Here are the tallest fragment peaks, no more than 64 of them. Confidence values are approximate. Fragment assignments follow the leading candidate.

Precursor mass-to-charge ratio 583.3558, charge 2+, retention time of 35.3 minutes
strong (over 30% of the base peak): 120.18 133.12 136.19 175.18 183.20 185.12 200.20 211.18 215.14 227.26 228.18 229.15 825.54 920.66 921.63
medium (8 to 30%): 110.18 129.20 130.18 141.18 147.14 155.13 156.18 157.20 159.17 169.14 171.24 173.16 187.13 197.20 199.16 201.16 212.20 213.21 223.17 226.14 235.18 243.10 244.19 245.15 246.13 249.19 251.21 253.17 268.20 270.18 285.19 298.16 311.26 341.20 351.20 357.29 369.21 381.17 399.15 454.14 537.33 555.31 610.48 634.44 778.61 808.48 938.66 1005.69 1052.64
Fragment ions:
m/z 133.12: y1
m/z 246.13: y2
m/z 825.54: y7
m/z 938.66: y8
m/z 1052.64: y9
m/z 228.18: b2
m/z 341.20: b3
m/z 610.48: b5
m/z 920.66: b8
m/z 808.48: y7-NH3
m/z 211.18: b2-NH3
m/z 200.20: a2
m/z 778.61: a7
m/z 1005.69: a9
Possible identities: {"LNILRPVNIN": "99%"}
Chemical formula: C52H92N16O14; Calculated mass: 1164.6979 Da; Precursor mass error: -0.7 ppm; Matched intensity: 29%; Backbone bonds with an ion: 6 of 9; Measured neutral mass: 1164.697 Da; Specificity: one end was not made by the enzyme; Residues whose order the peaks leave open: L4-R5, P6-N8

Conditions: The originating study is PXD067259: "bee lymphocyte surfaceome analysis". The biological material was derived from Apis mellifera. The sample: material: hemocytes; extract: cell-surface tryptic shaving peptides. Digestion enzyme: trypsin. For these measurements the instrument was Orbitrap Exploris 240 and fragmentation was done by HCD. Fragment masses are of low resolution, good to about 0.5 m/z.